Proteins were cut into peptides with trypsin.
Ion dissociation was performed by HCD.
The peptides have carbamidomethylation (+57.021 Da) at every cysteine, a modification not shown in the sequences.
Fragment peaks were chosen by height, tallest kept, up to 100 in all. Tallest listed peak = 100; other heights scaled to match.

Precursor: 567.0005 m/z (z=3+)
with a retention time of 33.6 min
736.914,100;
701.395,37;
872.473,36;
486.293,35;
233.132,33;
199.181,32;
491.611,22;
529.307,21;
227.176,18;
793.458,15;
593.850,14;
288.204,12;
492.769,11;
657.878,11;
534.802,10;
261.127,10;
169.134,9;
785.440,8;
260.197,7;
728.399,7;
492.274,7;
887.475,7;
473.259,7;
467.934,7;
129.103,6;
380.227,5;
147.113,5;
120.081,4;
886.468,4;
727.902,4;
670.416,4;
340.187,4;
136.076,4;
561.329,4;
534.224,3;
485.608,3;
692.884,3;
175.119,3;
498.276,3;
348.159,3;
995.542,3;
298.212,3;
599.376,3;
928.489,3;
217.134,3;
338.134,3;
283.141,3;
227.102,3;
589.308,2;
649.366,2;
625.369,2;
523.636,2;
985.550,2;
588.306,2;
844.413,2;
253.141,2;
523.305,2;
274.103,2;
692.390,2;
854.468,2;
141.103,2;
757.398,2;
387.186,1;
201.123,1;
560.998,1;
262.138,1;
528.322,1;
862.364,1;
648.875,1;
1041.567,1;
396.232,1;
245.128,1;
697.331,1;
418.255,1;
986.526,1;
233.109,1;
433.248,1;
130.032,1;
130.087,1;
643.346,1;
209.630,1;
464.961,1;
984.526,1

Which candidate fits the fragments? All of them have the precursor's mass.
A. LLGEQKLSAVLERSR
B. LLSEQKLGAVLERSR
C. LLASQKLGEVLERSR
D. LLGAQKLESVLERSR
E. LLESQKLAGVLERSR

C; LLASQKLGEVLERSR.

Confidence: 0.99
Fragment annotation: 175.119 (y1), 199.181 (a2), 209.630 (y3++), 227.176 (b2), 298.212 (b3), 380.227 (y6++), 418.255 (y3), 467.934 (y12+++), 473.259 (y8++), 491.611 (y13+++), 529.307 (y14+++), 560.998 (parent-H2O+++), 561.329 (parent-NH3+++), 593.850 (y10++), 648.875 (y11-H2O++), 649.366 (y11-NH3++), 657.878 (y11++), 692.390 (y12-H2O++), 692.884 (y12-NH3++), 701.395 (y12++), 727.902 (y13-H2O++), 728.399 (y13-NH3++), 736.914 (y13++), 793.458 (y14++), 928.489 (y8-NH3), 1041.567 (y9-NH3)